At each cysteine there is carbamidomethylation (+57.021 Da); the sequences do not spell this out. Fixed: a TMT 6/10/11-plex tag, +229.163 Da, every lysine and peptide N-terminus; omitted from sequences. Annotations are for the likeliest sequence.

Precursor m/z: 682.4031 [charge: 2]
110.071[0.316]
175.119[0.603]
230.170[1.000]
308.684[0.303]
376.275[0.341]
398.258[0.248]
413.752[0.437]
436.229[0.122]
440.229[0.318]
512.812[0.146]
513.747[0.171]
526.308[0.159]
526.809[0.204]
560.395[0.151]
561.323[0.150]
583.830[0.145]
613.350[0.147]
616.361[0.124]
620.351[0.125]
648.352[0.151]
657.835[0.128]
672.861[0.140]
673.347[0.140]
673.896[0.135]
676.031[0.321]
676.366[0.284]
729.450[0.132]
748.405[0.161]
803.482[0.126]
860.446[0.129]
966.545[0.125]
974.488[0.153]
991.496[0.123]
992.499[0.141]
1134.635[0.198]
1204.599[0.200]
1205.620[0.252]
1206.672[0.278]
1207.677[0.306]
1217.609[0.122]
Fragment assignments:
  230.170 whole tag
  376.275 y1
  398.258 b2
  560.395 y3
  561.323 b3
  803.482 y5
  966.545 y6
Call: PAYNEALK
How sure: uncertain, 55%
Other contenders: nothing close

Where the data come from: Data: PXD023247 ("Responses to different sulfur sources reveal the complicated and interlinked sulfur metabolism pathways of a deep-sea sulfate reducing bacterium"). In terms of species, the sample is from Oceanidesulfovibrio marinus. Recorded for this sample: run type: fraction series; strain: CS1; material: cells. The peptides come from proteins digested with trypsin. Instrument: Q Exactive Plus, HCD.